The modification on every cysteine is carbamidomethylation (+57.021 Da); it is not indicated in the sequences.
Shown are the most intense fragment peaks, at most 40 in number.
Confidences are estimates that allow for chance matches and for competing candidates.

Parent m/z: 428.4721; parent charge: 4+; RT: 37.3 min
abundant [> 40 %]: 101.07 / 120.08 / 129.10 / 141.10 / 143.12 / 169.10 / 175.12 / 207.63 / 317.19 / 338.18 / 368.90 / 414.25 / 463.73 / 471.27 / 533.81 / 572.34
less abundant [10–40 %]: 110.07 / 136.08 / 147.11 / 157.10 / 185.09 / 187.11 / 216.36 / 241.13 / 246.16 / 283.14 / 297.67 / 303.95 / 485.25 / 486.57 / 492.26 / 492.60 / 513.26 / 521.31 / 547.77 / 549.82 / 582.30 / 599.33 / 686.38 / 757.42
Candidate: GKHAAFQADVSQGPAAR
Conf.: confident
Molecular formula: C73H115N25O23; Calculated mass: 1709.8598 Da; Error: -0.3 ppm; Share of listed intensity explained: 51%; Cleavages seen: 8 of 16; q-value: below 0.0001; Taxon: Mus musculus; Observed mass: 1709.859 Da; Order not shown by the fragments: G1-D9
Labelled peaks:
  471.27 y5
  463.73 b9^2
  414.25 y4
  207.63 y4^2
  169.10 b2-NH3
  120.08 immonium F
  175.12 y1
  101.07 immonium Q
  317.19 y3
  110.07 immonium H
  283.14 int. QGP
  513.26 b10^2
  582.30 y6-NH3
  246.16 y2
  599.33 y6
  187.11 int. VS
  547.77 b11-H2O^2

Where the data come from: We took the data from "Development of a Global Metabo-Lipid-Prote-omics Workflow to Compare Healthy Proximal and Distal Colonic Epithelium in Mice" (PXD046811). Biological source: Mus musculus. Proximal and distal colonic epithelium of healthy wild-type mice were compared using a combined metabolomics, lipidomics and proteomics workflow. Each colon region was sampled from four mice in three biopsies each. The proteomics data are label-free. Sample conditions: genotype: wild type; health: healthy. Proteolysis: trypsin. Run on Q Exactive HF-X, fragmented with HCD.